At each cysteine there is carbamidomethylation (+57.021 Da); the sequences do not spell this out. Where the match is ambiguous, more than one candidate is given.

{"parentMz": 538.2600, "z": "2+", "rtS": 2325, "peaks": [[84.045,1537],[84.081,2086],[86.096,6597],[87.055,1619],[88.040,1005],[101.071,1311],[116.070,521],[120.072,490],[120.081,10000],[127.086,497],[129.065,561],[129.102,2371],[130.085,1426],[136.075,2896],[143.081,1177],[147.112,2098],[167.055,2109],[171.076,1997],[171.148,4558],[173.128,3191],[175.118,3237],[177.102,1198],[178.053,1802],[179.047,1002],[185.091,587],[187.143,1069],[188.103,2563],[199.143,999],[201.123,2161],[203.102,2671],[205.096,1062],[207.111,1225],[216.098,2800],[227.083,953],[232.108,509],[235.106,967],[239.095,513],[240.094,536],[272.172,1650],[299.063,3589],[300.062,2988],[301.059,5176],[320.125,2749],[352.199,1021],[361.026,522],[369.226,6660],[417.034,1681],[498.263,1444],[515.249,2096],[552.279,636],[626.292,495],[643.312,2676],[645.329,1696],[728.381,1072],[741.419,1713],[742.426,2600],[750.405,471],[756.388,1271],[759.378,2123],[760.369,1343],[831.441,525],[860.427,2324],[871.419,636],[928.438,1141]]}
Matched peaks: 84.045 imm. E-18, 86.096 imm. L/I, 87.055 imm. N, 88.040 imm. D, 101.071 imm. Q, 120.081 imm. F, 175.118 y1, 177.102 a2, 205.096 b2, 272.172 y2, 320.125 b3, 515.249 y4, 626.292 y5-17, 643.312 y5, 756.388 y6, 871.419 y7, 928.438 y8
Peptide: FGDIQENPR
Match confidence: 98%
Modified residues: none | Formula: C46H70N14O16 | Calculated monoisotopic mass: 1074.5094 Da | Precursor error: -3.7 ppm | Matched intensity: 32% | Bond coverage: 7 of 8 | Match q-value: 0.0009 | Observed mass: 1074.505 Da | Residues whose order the peaks leave open: E6-N7

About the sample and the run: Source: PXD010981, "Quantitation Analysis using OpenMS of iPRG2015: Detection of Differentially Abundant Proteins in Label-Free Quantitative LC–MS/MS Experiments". Sampled organism(s): Saccharomyces cerevisiae. Yeast tryptic digest (200 ng) spiked with six protein digests; reduced, iodoacetamide-alkylated, trypsin digested; 110 min C18 nanoLC gradient on Easy-nLC 1000; Q Exactive DDA top-10 HCD, profile mode. Enzyme used for proteolysis: trypsin. Spectra were acquired by HCD fragmentation; the instrument was Q Exactive.